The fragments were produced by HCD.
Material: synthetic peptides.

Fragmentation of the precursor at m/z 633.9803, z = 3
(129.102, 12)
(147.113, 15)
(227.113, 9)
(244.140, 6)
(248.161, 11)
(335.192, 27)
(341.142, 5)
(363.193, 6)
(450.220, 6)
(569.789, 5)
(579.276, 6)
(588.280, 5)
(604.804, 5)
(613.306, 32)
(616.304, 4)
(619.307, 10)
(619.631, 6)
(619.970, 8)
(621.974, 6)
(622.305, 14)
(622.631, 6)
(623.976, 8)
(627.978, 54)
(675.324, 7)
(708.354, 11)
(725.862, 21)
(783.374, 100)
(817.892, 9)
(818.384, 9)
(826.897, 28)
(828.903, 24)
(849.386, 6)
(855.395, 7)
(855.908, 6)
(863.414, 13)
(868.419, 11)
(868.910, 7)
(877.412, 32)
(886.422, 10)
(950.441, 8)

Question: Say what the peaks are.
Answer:
147.113	y1 +K
248.161	y2 +T
335.192	y3 +S
450.220	y4 +D
675.324	y6 +PQ
849.386	y8 +SS
950.441	y9 +T
588.280	y11^2+ +PQ
828.903	y15^2+
244.140	b2 +SR
363.193	b6^2+
569.789	b10^2+
613.306	b11^2+ +S
725.862	b13^2+ +PQ
783.374	b14^2+ +D
826.897	b15^2+ +S
877.412	b16^2+ +T
129.102	y1-18
579.276	y11-18^2+
227.113	b2-17
708.354	b6-17
817.892	b15-18^2+
818.384	b15-17^2+
868.910	b16-17^2+
627.978	prec-18^3+

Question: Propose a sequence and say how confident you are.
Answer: {"SRPRNNPQTSSPQDSTK": 0.99}

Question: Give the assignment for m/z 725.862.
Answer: m/z: 725.862 | Ion: b13^2+ | Description: the first 13 residues (SRPRNNPQTSSPQ), charge 2+

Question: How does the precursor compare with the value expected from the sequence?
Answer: Theoretical m/z = 633.9804, thus error = -0.2 ppm.

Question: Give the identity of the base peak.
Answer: m/z 783.374 corresponds to b14^2+, i.e. the first 14 residues (SRPRNNPQTSSPQD), charge 2+.